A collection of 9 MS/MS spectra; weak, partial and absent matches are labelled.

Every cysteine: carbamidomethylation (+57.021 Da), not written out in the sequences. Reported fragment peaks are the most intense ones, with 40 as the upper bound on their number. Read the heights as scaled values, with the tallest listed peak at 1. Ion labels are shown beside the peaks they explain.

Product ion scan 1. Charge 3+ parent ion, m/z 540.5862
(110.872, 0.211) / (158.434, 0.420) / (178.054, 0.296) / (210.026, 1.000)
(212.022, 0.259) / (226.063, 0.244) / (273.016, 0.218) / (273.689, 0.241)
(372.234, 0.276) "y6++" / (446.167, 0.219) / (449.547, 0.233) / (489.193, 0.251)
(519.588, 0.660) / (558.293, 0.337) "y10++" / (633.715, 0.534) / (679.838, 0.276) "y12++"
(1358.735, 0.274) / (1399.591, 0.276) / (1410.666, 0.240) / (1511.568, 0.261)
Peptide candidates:
#1 M[Oxidation]NDQGAEDQRQALK [0.60]
Observed mass: 1618.737 Da

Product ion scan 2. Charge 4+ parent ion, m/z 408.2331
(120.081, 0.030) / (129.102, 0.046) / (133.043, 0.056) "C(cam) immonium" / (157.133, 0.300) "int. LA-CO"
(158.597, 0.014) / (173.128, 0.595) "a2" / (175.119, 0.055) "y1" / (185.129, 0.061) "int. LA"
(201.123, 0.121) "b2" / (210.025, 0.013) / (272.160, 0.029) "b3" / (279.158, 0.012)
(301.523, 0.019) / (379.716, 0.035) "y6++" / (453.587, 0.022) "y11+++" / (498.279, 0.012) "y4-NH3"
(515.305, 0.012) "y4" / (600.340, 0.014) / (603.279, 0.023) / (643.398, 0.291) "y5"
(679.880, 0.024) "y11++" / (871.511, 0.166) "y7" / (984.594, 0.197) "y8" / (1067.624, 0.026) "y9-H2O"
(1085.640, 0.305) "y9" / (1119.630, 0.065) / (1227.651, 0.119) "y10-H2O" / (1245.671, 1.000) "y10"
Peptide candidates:
#1 SLAICTLLDKPSRR [0.99]
Share of listed intensity explained: 94%; Cleavages seen: 10 of 13; Observed mass: 1628.903 Da; Stretches of unproven order: S1-L2, P11-R13

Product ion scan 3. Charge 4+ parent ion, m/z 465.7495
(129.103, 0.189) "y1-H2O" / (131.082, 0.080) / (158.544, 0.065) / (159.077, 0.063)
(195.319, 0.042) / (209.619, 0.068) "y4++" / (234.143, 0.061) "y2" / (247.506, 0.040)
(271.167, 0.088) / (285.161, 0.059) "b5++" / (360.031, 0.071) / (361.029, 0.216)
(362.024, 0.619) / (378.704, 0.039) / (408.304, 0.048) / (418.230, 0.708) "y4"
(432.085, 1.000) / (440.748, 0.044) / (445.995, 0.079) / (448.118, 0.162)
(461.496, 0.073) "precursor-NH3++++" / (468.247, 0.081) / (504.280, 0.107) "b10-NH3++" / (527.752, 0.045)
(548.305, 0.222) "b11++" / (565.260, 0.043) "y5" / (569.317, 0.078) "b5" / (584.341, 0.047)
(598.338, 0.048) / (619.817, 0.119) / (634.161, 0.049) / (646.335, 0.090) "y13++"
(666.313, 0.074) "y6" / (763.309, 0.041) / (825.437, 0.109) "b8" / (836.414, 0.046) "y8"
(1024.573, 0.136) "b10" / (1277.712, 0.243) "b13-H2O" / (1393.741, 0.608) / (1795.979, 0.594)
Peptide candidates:
#1 IRNGQAANKAAVTM[Oxidation]PSSK [0.90]
Share of listed intensity explained: 35%; Cleavages seen: 8 of 17; Observed mass: 1858.969 Da; Stretches of unproven order: I1-Q5, A6-N8, K9-A10, P15-S16, S17-K18

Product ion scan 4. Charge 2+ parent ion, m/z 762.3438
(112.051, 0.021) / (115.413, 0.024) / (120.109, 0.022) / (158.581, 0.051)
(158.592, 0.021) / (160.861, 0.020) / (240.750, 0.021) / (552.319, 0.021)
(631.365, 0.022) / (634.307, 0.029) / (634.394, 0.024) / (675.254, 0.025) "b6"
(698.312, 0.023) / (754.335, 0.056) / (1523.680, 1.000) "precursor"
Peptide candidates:
#1 EGRGCDGPWGPHAK [0.60]
Observed mass: 1522.673 Da

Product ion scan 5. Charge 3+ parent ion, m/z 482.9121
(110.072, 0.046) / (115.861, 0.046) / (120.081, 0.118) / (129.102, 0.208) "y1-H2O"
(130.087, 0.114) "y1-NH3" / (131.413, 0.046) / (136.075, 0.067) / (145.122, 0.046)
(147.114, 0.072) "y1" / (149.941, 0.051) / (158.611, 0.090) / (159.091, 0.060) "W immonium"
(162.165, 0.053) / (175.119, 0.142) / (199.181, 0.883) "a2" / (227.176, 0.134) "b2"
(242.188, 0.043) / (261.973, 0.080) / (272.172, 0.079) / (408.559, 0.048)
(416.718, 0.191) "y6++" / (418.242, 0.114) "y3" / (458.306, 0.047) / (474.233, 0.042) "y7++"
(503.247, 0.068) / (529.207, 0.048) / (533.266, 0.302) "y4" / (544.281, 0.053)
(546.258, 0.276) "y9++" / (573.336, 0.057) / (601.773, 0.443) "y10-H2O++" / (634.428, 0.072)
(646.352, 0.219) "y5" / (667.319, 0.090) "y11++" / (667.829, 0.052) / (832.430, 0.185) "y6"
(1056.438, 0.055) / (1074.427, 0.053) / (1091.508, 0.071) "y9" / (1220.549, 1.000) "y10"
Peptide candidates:
#1 LIESGDWLDRDK [0.99]
Share of listed intensity explained: 75%; Cleavages seen: 9 of 11; Observed mass: 1445.714 Da; Stretches of unproven order: S4-G5, R10-D11

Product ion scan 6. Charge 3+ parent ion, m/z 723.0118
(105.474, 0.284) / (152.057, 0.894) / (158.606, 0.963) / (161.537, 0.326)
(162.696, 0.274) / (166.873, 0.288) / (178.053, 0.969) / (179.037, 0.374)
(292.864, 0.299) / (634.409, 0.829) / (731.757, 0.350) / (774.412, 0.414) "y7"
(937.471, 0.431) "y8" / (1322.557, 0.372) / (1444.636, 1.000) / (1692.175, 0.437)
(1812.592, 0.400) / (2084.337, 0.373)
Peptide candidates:
#1 ASKAAGDNAMANQYETLANAR [0.60]
Observed mass: 2166.014 Da

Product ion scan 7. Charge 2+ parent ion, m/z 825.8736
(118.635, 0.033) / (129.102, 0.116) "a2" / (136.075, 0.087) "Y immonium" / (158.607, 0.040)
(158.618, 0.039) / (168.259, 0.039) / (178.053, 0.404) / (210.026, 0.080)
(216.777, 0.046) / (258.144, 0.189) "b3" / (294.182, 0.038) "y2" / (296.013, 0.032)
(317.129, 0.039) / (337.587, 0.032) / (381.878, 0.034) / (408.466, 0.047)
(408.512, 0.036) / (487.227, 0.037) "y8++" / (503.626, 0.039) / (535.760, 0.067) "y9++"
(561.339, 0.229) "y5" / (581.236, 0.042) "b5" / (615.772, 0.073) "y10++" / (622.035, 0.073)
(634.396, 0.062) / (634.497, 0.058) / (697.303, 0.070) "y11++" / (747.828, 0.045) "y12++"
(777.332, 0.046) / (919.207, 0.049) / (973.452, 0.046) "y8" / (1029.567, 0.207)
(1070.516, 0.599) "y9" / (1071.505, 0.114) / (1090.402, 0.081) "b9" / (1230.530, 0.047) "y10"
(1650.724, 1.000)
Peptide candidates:
#1 GVTYCPHCDGPLFK [0.99]
Share of listed intensity explained: 41%; Cleavages seen: 7 of 13; Observed mass: 1649.733 Da; Stretches of unproven order: G1-V2, H7-D9, G10-L12, F13-K14

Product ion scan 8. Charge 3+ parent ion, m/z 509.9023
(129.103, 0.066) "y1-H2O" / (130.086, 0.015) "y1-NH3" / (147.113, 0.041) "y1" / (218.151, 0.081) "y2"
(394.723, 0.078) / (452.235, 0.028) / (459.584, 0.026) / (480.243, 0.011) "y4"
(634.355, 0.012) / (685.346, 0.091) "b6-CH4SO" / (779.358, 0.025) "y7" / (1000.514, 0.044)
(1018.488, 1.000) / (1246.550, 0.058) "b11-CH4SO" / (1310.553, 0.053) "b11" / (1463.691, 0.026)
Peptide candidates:
#1 RMKGEM[Oxidation]PSDFDAK [0.65]
#2 RM[Oxidation]KGEMPSDFDAK [0.25]
Observed mass: 1526.685 Da

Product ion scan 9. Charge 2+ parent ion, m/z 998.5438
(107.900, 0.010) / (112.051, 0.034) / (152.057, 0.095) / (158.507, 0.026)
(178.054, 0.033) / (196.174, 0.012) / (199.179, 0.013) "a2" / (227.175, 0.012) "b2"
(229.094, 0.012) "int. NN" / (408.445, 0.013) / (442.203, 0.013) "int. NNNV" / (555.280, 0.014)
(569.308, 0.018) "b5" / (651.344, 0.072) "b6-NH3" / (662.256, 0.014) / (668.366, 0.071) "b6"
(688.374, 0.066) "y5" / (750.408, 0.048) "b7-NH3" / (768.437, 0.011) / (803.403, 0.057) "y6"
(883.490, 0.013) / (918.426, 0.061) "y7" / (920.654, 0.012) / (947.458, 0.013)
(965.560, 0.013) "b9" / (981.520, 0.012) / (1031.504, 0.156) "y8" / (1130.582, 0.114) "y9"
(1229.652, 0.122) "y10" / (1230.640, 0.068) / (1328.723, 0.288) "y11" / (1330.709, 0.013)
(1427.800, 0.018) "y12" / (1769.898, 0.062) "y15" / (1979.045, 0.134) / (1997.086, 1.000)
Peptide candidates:
#1 ILNNNVVVVIDDQQREK [0.99]
Share of listed intensity explained: 44%; Cleavages seen: 9 of 16; Observed mass: 1995.073 Da; Stretches of unproven order: Q13-K17

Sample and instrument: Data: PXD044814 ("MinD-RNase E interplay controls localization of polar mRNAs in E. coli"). The sample under study is from Escherichia coli. The enzyme used for digestion was trypsin. The experiment used Q Exactive Plus as its mass spectrometer. Processing: isotope clusters collapsed and converted to charge 1; other peaks left as measured.